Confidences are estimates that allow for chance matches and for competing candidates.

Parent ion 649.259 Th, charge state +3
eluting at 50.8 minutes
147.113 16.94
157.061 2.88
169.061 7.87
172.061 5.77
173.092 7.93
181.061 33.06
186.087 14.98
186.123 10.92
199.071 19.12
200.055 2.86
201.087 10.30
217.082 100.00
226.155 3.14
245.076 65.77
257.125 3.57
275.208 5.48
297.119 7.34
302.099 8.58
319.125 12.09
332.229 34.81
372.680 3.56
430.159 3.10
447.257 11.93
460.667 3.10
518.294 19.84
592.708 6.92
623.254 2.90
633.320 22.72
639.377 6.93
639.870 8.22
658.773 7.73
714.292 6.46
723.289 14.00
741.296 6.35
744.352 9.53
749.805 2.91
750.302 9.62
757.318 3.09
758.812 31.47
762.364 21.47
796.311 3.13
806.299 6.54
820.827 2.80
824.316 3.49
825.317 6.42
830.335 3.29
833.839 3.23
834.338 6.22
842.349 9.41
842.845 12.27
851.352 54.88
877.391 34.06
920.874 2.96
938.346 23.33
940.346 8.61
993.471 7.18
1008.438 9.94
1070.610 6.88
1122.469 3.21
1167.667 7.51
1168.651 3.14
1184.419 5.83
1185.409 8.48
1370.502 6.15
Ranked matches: unidentified
Neutral mass: 1944.755 Da

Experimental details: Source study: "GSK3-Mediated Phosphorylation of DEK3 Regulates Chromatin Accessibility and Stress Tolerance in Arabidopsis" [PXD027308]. The sample material stems from Arabidopsis thaliana. The sample: material: seedling nuclei; time: 10 days old; genotype: DEK3 T313A-GFP (phospho-null); treatment: GFP immunoprecipitation; extract: anti-GFP pull-down of cross-linked nuclear extract. Proteolysis was carried out with trypsin. Which instrument and fragmentation? Q Exactive and HCD.